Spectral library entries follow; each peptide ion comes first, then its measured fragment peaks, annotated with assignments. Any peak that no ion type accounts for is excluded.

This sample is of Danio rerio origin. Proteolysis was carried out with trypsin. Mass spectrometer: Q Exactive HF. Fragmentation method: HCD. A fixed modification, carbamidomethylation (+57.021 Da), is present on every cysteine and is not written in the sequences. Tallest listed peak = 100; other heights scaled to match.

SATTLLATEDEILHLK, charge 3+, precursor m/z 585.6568
159.077 100 b2
397.258 63 y3
434.251 52 y7^2
510.343 63 y4
549.303 59 y9^2
623.427 44 y5
641.361 47 y11^2
867.497 40 y7
1097.577 55 y9
1168.633 61 y10
1281.726 32 y11
Certainty: 99%

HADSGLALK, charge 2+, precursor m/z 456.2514
147.113 54 y1
181.109 21 a2
209.103 73 b2
331.236 32 y3
447.243 33 prec-H2O^2
581.266 61 b6
652.305 100 b7
703.397 36 y7
765.377 33 b8
774.433 69 y8
Certainty: 99%

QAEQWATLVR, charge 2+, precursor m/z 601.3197
175.119 29 y1
182.093 25 b2-H2O
329.145 26 b3
440.179 26 b4-NH3
488.321 33 y4
559.355 75 y5
592.315 100 prec-H2O^2
745.432 56 y6
873.488 41 y7
1002.528 55 y8
Certainty: 99%